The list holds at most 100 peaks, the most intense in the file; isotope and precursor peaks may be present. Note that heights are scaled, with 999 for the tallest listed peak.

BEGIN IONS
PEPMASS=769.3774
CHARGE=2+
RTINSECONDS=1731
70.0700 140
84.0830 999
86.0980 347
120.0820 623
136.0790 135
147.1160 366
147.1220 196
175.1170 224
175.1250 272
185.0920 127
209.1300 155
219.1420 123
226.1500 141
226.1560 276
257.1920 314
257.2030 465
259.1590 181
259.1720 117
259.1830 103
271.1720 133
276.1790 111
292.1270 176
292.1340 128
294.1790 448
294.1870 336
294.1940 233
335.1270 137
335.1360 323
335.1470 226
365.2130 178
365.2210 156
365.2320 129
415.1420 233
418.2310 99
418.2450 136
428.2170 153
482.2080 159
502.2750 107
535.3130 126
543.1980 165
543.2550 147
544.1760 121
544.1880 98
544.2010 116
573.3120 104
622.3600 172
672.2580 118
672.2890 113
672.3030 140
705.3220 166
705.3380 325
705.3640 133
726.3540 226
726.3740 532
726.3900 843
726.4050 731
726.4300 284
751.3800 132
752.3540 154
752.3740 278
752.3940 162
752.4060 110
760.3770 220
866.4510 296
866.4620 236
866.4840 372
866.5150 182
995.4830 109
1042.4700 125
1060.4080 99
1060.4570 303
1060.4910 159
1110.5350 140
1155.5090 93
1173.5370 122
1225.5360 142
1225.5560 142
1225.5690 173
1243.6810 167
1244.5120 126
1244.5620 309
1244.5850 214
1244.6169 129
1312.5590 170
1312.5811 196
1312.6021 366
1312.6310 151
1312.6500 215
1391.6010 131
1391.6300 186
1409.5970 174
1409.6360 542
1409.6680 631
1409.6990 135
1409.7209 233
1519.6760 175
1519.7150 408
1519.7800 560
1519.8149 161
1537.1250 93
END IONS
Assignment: KPSDDEPFSGLAFK, probability 99%
Mods: none; Formula: C70H104N16O23; Mass error: -3.8 ppm; Matched intensity: 27%; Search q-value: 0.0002; Precursor neutral mass: 1536.740 Da
Labelled peaks:
m/z 86.0980: imm. L/I
m/z 120.0820: imm. F
m/z 147.1160: y1
m/z 209.1300: b2-NH3
m/z 226.1560: b2
m/z 294.1790: y2
m/z 365.2210: y3
m/z 428.2170: b4
m/z 544.1880: internal-PSDDE
m/z 622.3600: y6
m/z 672.2890: b6
m/z 705.3380: y13++
m/z 752.3940: y7-NH3
m/z 760.3770: parent-H2O++
m/z 866.4840: y8
m/z 1042.4700: b10-H2O
m/z 1060.4570: b10
m/z 1110.5350: y10
m/z 1173.5370: b11
m/z 1225.5690: y11
m/z 1244.5850: b12
m/z 1312.6021: y12
m/z 1391.6300: b13
m/z 1409.6680: y13

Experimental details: Species: Streptomyces globisporus. Sample details: material: mycelium; setting: rhizosphere isolate of wild medicinal plants; medium: ISP-4 broth; time: 3 days growth; extract: intracellular proteins, tryptic digest. Enzyme: trypsin. Instrument of acquisition: TripleTOF 5600.